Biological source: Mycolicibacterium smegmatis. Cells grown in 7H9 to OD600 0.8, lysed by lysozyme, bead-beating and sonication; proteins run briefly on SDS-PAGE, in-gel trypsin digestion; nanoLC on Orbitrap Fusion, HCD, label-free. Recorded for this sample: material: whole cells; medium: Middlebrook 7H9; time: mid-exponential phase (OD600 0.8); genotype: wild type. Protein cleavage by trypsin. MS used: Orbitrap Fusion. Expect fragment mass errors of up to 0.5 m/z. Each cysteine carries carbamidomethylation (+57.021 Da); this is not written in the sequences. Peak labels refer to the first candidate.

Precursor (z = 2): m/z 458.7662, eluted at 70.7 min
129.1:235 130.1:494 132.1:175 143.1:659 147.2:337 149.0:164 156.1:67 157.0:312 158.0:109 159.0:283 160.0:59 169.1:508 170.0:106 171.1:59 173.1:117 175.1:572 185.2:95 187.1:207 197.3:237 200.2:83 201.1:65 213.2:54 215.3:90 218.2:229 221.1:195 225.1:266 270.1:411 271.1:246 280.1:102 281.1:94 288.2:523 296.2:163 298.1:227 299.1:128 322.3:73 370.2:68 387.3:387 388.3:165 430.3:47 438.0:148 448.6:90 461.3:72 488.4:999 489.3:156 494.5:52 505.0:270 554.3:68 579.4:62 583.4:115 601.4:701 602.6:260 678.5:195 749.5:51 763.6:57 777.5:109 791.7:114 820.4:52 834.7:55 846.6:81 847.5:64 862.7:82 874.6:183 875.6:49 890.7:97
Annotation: 175.1 y1 +R, 288.2 y2 +L, 387.3 y3 +V, 488.4 y4 +T, 601.4 y5 +L, 157.0 y1-H2O, 270.1 y2-H2O, 370.2 y3-NH3, 583.4 y5-H2O, 298.1 b2-H2O, 159.0 imm. W, 489.3 y4 isotope
Suggested sequence: EWLTVLR - secure, 99%
Formula: C43H69N11O11
Calculated mass: 915.5178 Da
Backbone bonds with an ion: 5 of 6
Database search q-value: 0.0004
Measured neutral mass: 915.518 Da
Residues the ladder does not order: E1-W2